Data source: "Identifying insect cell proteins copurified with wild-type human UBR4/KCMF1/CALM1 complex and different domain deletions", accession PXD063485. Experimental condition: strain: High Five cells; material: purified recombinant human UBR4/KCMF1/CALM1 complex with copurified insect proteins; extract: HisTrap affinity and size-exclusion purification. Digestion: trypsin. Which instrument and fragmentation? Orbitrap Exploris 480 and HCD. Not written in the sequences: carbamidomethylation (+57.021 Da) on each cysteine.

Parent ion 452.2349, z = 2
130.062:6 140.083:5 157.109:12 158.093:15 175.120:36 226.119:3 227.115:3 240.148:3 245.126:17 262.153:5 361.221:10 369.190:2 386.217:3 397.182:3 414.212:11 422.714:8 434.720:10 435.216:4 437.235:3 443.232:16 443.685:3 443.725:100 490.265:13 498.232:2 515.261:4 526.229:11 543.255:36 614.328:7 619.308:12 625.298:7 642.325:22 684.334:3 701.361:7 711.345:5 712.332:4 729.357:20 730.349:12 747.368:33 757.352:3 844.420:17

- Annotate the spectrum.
  175.120 [y1]; 262.153 [y2]; 361.221 [y3]; 490.265 [y4]; 619.308 [y5]; 747.368 [y6]; 414.212 [b3]; 543.255 [b4]; 642.325 [b5]; 729.357 [b6]; 157.109 [y1-H2O]; 158.093 [y1-NH3]; 245.126 [y2-NH3]; 397.182 [b3-NH3]; 526.229 [b4-NH3]; 625.298 [b5-NH3]; 711.345 [b6-H2O]; 712.332 [b6-NH3]; 386.217 [a3]; 515.261 [a4]; 614.328 [a5]; 701.361 [a6]; 443.232 [p-H2O²⁺]; 443.725 [p-NH3²⁺]

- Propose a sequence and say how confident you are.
  RQEEVSR - almost certain, 99%

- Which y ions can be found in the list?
  y1, y2, y3, y4, y5 and y6.

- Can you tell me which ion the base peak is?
  m/z 443.725 is identified as p-NH3²⁺, representing the whole peptide after loss of ammonia.